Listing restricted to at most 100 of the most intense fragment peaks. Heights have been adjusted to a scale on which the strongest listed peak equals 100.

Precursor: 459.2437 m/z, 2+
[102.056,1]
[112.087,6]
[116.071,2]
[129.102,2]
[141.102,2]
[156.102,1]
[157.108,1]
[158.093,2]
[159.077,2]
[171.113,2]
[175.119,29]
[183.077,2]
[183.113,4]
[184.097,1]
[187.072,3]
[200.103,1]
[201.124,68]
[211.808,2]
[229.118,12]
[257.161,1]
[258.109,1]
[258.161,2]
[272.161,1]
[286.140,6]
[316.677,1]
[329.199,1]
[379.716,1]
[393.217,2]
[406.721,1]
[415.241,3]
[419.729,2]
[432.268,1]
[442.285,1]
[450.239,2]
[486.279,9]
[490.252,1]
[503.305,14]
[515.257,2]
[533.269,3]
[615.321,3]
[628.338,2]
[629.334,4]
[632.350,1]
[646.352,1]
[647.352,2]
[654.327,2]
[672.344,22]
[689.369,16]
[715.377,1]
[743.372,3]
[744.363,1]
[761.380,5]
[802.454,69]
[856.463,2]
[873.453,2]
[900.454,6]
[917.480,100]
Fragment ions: [(175.119, "y(1)"), (432.268, "y(3)"), (503.305, "y(4)"), (632.350, "y(5)"), (316.677, "y(5)(2+)"), (689.369, "y(6)"), (802.454, "y(7)"), (229.118, "b(2)"), (286.140, "b(3)"), (743.372, "b(7)"), (157.108, "y(1)-H2O"), (158.093, "y(1)-NH3"), (415.241, "y(3)-NH3"), (486.279, "y(4)-NH3"), (615.321, "y(5)-NH3"), (672.344, "y(6)-NH3"), (393.217, "y(7)-NH3(2+)"), (201.124, "a(2)"), (715.377, "a(7)"), (450.239, "prec-H2O(2+)"), (917.480, "prec"), (159.077, "int GE-CO"), (171.113, "int LG"), (187.072, "int GE"), (258.109, "int GEA"), (102.056, "imm(E)"), (112.087, "imm(R-NH3)")]
Candidate peptides:
* DLGEATRR (secure)
Theoretical neutral mass: 916.4726 Da | Precursor error: +0.2 ppm | Share of listed intensity explained: 86% | Bond coverage: 6 of 7 | Protein: Pyridoxal 5'-phosphate synthase subunit PdxS (pdxS, P37527) | Protein positions: 131-138 | Measured neutral mass: 916.473 Da | Residues whose order the peaks leave open: T6-R7

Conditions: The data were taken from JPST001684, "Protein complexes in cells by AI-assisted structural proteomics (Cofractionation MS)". The specimen is from Bacillus subtilis subsp. subtilis str. 168. Sample conditions: strain: 168. Proteins were subjected to digestion with trypsin. Which instrument? Q Exactive.